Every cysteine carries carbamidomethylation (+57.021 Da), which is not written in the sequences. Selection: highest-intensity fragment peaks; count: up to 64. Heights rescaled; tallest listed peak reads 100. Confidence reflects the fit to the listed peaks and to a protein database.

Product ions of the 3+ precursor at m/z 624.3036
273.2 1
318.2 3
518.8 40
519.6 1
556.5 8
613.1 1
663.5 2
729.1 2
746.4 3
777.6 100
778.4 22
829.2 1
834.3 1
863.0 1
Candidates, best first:
- FGIPMGYGGPHAGFFSTK (prob. 90%)
Precursor mass error: +0.9 ppm
Explained intensity: 80%
Bond coverage: 3 of 17
Order not shown by the fragments: F1-G2, P4-M5, G6-K18
Annotation:
273.2 1 ?
318.2 3 ?
518.8 40 y15^3
519.6 1 ?
556.5 8 y16^3
613.1 1 ?
663.5 2 y13^2
729.1 2 ?
746.4 3 ?
777.6 100 y15^2
778.4 22 ?
829.2 1 ?
834.3 1 ?
863.0 1 ?

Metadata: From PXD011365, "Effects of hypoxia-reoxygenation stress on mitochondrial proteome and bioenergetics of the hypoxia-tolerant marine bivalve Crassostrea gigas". Species: Magallana gigas. Recorded for this sample: material: gill mitochondria; extract: phosphoprotein-enriched mitochondrial proteins. Digest: trypsin. Fragmentation technique: CID. Low-resolution MS/MS; allow 0.5 m/z on fragment masses.